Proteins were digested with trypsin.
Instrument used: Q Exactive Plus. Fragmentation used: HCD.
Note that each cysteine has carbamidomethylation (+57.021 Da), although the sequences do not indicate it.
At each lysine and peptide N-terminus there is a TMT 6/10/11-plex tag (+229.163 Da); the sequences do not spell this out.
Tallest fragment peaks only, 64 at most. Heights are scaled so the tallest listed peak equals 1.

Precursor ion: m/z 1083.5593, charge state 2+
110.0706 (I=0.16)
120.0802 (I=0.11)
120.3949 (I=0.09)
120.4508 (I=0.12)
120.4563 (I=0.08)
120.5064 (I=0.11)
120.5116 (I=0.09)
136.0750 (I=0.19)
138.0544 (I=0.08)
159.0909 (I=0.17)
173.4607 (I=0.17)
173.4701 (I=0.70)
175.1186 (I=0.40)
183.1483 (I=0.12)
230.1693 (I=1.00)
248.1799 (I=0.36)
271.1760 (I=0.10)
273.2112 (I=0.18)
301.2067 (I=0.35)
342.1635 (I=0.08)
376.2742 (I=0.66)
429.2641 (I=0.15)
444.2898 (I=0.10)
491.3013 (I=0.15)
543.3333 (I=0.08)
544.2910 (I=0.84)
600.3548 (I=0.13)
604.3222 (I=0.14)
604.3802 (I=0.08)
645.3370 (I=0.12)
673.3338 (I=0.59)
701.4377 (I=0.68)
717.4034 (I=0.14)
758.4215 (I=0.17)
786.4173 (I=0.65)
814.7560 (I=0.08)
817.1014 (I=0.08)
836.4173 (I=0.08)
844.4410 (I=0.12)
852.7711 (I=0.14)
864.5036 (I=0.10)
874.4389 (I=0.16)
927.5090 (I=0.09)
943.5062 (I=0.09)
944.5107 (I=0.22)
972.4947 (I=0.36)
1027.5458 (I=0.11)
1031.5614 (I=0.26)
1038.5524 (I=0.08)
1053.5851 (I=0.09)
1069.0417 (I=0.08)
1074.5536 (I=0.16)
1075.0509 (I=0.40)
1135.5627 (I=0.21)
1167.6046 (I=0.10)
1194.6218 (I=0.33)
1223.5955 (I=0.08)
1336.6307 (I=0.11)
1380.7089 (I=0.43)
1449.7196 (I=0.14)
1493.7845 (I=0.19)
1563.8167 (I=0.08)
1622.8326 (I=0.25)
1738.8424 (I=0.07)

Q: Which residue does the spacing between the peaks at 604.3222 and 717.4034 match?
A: A residue mass of 113.0841, that of leucine or isoleucine (L/I), matches the observed gap of 113.0812.

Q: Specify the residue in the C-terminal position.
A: Arginine (R)

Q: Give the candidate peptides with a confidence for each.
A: AQDELWYSNILCGVIR
Confidence in the match: 99%
Next best: n/a

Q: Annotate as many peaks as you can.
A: {"175.1186": "y1", "444.2898": "y4", "604.3222": "y5", "717.4034": "y6", "1031.5614": "y9", "1194.6218": "y10", "1380.7089": "y11", "1493.7845": "y12", "1622.8326": "y13", "301.2067": "b1", "429.2641": "b2", "544.2910": "b3", "673.3338": "b4", "786.4173": "b5", "972.4947": "b6", "1135.5627": "b7", "1336.6307": "b9", "1449.7196": "b10", "271.1760": "y2-NH3", "927.5090": "y8-NH3", "273.2112": "a1", "645.3370": "a4", "758.4215": "a5", "1074.5536": "p-H2O++", "1075.0509": "p-NH3++", "136.0750": "imm Y", "159.0909": "imm W", "230.1693": "whole tag"}

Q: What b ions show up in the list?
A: b1, b2, b3, b4, b5, b6, b7, b9 and b10.